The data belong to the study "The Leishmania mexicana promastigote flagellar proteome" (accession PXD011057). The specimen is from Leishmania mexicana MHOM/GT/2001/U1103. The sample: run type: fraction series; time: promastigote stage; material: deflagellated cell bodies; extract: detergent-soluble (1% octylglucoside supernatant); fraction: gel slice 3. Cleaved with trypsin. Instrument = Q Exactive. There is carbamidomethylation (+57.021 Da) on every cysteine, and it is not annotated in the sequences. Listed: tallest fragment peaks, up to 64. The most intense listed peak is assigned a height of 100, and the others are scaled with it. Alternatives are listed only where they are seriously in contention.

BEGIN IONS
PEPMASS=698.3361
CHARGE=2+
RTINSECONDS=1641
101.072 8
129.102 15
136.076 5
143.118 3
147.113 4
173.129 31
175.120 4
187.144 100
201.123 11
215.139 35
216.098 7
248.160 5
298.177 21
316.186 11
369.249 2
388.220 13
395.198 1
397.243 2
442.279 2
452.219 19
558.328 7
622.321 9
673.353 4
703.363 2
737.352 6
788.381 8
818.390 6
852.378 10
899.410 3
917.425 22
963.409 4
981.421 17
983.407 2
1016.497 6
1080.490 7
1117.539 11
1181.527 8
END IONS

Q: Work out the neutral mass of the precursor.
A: 1394.658 Da, which is the difference m/z − 1.00728 multiplied by 2.

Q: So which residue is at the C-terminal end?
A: K = lysine.

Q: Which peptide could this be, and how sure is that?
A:
#1 TLTVEDN[+0.9840]GIGM[+15.9949]TK (99%)

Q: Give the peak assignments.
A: 147.113: y1, 248.160: y2, 395.198: y3, 452.219: y4, 622.321: y6, 737.352: y7, 852.378: y8, 981.421: y9, 1080.490: y10, 1181.527: y11, 215.139: b2, 316.186: b3, 129.102: y1-H2O, 388.220: y4-CH4SO, 558.328: y6-CH4SO, 673.353: y7-CH4SO, 788.381: y8-CH4SO, 917.425: y9-CH4SO, 963.409: y9-H2O, 1016.497: y10-CH4SO, 1117.539: y11-CH4SO, 298.177: b3-H2O, 397.243: b4-H2O, 187.144: a2, 173.129: int TV-CO, 201.123: int TV

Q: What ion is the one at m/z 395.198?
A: The peak at m/z 395.198 is assigned to y3, which represents the last 3 residues (MTK), charge 1+.

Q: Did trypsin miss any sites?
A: The peptide contains none.

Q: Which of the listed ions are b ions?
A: b2 and b3.

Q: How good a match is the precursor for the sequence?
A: The error is -1.6 ppm, given a calculated m/z of 698.3372.